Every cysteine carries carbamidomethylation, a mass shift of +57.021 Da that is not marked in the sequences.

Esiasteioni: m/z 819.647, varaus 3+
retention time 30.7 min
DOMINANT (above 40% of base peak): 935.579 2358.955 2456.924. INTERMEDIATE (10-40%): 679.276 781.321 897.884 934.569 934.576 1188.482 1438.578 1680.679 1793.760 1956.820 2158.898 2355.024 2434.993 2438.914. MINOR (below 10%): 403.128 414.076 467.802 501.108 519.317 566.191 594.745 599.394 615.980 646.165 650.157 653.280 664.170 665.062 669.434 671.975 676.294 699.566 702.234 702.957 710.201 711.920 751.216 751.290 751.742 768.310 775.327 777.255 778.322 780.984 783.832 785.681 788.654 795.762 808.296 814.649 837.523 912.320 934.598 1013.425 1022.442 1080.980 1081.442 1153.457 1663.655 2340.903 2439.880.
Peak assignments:
m/z 1188.482: y13
m/z 594.745: y13 2+
m/z 1438.578: y15 +SY
m/z 783.832: y16 2+ +Q
m/z 1680.679: y17 +N
m/z 1793.760: y18 +L
m/z 1956.820: y19 +Y
m/z 1022.442: y20 2+ +S
m/z 2158.898: y21 +D
m/z 414.076: b3 +S[+79.9663]MD
m/z 501.108: b4 +S
m/z 664.170: b5 +Y
m/z 777.255: b6 +L
m/z 912.320: b15 2+
m/z 1663.655: y17-NH3
m/z 1013.425: y20-H2O 2+
m/z 403.128: b4-H3PO4
m/z 566.191: b5-H3PO4
m/z 646.165: b5-H2O
m/z 679.276: b6-H3PO4
m/z 2456.924: precursor
Call: S[+79.9663]MDSYLNQSYGMDNHSGGGGGSR (highly likely)
Modifications: phosphorylation on S1; Molecular formula: C94H142N31O41PS2; Cleavages seen: 9 of 22; Protein match: DBIRD complex subunit ZNF326 (ZNF326, Q5BKZ1); Position in protein: 48-70; Protein's organism: Homo sapiens; Observed mass: 2455.919 Da; Residues whose order the peaks leave open: S1-M2, S9-Y10, G11-H15, S16-R23

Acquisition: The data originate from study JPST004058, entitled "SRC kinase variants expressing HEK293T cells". Material from Homo sapiens was analysed. Conditions of this sample: strain: HEK293T; material: cell lysate; extract: TiO2 phosphopeptide enrichment. Proteins were digested with trypsin.